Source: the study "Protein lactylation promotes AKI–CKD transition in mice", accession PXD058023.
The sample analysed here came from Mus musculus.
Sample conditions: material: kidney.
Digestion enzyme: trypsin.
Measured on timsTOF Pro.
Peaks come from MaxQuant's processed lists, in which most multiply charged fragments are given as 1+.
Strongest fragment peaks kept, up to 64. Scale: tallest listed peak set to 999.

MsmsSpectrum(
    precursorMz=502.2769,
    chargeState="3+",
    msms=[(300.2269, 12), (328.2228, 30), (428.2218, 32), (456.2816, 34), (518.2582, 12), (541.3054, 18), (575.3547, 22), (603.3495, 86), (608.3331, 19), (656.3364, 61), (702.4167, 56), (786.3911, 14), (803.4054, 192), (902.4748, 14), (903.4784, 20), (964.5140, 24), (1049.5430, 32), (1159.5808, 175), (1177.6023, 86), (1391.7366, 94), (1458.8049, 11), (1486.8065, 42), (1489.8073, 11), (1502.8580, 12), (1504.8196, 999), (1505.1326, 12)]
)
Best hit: LK[hydroxyisobutyryl]QFVFDLHSGK, fairly confident, 85%
Modified residues: hydroxyisobutyrylation on K2
Formula: C71H109N17O19
Calculated monoisotopic mass: 1503.8086 Da
Share of listed intensity explained: 93%
Cleavages seen: 8 of 11
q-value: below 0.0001
Taxon: Mus musculus
Neutral mass: 1503.809 Da
Peak labels:
300.2269,a2+
328.2228,b2+
428.2218,y4+
456.2816,b3+
541.3054,y5+
575.3547,a4+
603.3495,b4+
656.3364,y6+
702.4167,b5+
803.4054,y7+
902.4748,y8+
964.5140,b7+
1049.5430,y9+
1159.5808,y10-H2O+
1177.6023,y10+
1391.7366,y11+
1504.8196,p+